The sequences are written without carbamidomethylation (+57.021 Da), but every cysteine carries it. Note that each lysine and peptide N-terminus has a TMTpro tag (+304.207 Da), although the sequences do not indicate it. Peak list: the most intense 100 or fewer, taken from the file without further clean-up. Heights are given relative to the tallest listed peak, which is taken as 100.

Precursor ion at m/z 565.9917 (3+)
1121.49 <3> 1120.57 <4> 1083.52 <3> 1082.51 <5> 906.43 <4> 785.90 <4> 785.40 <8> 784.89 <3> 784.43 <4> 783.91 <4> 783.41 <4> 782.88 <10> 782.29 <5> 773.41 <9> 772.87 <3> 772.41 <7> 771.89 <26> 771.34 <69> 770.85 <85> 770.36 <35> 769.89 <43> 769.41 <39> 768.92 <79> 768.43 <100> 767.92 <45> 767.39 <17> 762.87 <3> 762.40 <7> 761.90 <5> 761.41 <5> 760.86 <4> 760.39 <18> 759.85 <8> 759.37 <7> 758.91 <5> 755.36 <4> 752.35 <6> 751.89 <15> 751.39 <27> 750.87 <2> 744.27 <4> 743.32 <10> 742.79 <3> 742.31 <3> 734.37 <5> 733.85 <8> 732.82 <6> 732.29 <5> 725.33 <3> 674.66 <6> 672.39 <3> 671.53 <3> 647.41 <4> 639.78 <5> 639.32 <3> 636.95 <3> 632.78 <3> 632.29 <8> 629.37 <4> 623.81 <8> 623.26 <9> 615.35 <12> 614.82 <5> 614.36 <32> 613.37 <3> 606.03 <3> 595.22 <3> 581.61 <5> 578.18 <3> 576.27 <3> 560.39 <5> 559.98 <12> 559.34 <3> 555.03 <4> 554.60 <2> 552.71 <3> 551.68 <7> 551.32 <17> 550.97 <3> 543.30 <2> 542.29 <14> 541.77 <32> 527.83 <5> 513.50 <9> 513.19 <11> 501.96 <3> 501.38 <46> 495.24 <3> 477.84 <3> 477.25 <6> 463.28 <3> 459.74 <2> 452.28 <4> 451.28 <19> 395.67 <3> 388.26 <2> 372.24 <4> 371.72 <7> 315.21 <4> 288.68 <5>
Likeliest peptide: RDITYEYK
Confidence in the match: 90%
Molecular formula: C65[13C]14H124N14[15N]4O22
Bonds covered: 5 of 7
Neutral mass: 1694.953 Da
Matched peaks: [(451.28, "y1"), (452.28, "y1 isotope"), (541.77, "b6++"), (559.98, "precursor-H2O+++"), (576.27, "b2"), (614.36, "y2"), (623.26, "b7++"), (743.32, "y3"), (744.27, "y3 isotope"), (773.41, "b4-NH3"), (906.43, "y4"), (1082.51, "b6"), (1083.52, "b6 isotope"), (1120.57, "y6")]

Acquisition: The sample was obtained from Macaca mulatta. Experimental condition: run type: fraction series; material: seminal fluid; mixed conditions: pre-THC, moderate THC, heavy THC and post-discontinuation samples plus pooled reference. The protease here was trypsin. Data were collected on Orbitrap Fusion. Fragment tolerance: 0.5 m/z.